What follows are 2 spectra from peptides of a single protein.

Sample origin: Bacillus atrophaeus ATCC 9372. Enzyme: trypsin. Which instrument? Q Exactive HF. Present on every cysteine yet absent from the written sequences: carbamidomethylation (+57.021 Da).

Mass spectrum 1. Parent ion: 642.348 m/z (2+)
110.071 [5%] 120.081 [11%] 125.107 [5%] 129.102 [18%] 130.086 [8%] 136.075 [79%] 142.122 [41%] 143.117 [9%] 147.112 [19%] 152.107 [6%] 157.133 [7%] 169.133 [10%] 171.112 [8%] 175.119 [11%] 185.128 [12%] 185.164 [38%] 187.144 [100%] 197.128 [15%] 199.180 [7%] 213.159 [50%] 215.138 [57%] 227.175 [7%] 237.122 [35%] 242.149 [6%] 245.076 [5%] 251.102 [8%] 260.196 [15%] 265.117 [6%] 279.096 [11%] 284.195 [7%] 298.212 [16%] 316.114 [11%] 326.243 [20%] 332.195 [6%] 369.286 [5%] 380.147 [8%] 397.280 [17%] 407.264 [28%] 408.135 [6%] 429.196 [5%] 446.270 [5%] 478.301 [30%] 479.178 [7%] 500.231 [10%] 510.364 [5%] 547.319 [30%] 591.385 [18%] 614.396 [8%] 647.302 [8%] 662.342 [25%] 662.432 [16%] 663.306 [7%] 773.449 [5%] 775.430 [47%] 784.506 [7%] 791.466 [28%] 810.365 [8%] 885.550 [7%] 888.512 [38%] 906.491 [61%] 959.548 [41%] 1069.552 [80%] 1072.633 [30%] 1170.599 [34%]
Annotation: y1 147.112 | y2 260.196 | y3 407.264 | y4 478.301 | y5 591.385 | y7 791.466 | y8 906.491 | y9 1069.552 | y10 1170.599 | b2 215.138 | y1-H2O 129.102 | y1-NH3 130.086 | y7-H2O 773.449 | b2-H2O 197.128 | a2 187.144 | int AL-CO 157.133 | int AL 185.128 | int TY-CO 237.122 | int DE 245.076 | int YD-CO 251.102 | int TY 265.117 | int YD 279.096 | int DEA 316.114 | int LAF 332.195 | int TYD 380.147 | int DEAL 429.196 | int YDEA 479.178 | immonium F 120.081 | immonium Y 136.075
Leading candidate: ITYDEALAFLK
Estimated probability: 99%

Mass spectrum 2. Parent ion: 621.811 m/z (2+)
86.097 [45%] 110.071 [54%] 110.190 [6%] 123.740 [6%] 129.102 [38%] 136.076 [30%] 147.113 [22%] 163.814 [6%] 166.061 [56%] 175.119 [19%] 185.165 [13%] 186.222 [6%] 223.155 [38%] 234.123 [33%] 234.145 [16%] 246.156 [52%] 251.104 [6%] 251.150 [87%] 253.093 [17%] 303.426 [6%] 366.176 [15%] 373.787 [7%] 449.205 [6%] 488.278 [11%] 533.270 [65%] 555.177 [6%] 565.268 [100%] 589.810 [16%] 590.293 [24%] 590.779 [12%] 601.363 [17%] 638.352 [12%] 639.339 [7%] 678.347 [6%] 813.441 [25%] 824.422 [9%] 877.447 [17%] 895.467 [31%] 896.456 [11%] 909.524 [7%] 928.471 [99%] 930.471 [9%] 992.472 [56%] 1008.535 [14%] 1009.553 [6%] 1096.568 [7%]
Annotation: y1 175.119 | y2 246.156 | y4 488.278 | y5 601.363 | y7 877.447 | y8 992.472 | y9^2 565.268 | b2 251.150 | b3 366.176 | y7-CH4SO 813.441 | y8-CH4SO 928.471 | y9-CH4SO^2 533.270 | a2 223.155 | p-CH4SO^2 589.810 | int HD 253.093 | immonium L/I 86.097 | immonium H 110.071
Leading candidate: IHDM(+15.99)ELLEAR
Estimated probability: 99%

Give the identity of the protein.
Asparagine--tRNA ligase (asnC, A0ABN3Z9H5).

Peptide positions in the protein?
ITYDEALAFLK (277-287), IHDMELLEAR (361-370).

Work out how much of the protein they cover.
Sequence coverage is 5% (21 of 430 residues).